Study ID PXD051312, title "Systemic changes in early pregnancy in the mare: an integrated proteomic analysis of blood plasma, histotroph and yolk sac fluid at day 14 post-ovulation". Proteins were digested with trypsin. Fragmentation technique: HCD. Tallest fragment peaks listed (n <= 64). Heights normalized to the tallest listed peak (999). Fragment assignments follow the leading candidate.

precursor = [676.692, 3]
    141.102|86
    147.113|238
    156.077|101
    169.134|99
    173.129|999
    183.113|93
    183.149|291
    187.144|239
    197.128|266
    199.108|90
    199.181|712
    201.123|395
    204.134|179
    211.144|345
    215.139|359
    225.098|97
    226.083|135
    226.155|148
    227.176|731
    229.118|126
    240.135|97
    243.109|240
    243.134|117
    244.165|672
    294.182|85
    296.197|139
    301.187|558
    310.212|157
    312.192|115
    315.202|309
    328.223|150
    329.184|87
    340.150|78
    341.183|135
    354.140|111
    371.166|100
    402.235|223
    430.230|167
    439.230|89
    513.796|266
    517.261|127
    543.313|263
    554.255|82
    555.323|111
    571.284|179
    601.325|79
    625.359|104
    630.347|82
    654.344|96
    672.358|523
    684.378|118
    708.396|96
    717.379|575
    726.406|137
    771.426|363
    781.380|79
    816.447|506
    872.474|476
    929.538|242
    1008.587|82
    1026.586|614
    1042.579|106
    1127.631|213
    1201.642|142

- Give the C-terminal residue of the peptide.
  K, lysine.

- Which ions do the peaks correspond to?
  * 147.113 = y1
* 173.129 = a2
* 183.113 = b2-H2O
* 201.123 = b2
* 226.155 = y2-H2O
* 244.165 = y2
* 301.187 = a3
* 315.202 = y3
* 329.184 = b3
* 371.166 = int(QNQ)
* 430.230 = y4
* 543.313 = y5
* 554.255 = b5-NH3
* 571.284 = b5
* 654.344 = y6-H2O
* 672.358 = y6
* 771.426 = y7
* 872.474 = y8
* 1042.579 = y10

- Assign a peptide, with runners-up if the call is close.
  SLQNQITNSGLTVELDAPK
Confidence: 99%
Not ruled out: -
Probable second peptide in the scan: ILTPLVSLDTPGK (2+, m/z 677.40): y2 204.134, b2 227.176, b3 328.223, y4 402.235, y5 517.261, y6 630.347, y7 717.379, y8 816.447, y10 1026.586, y11 1127.631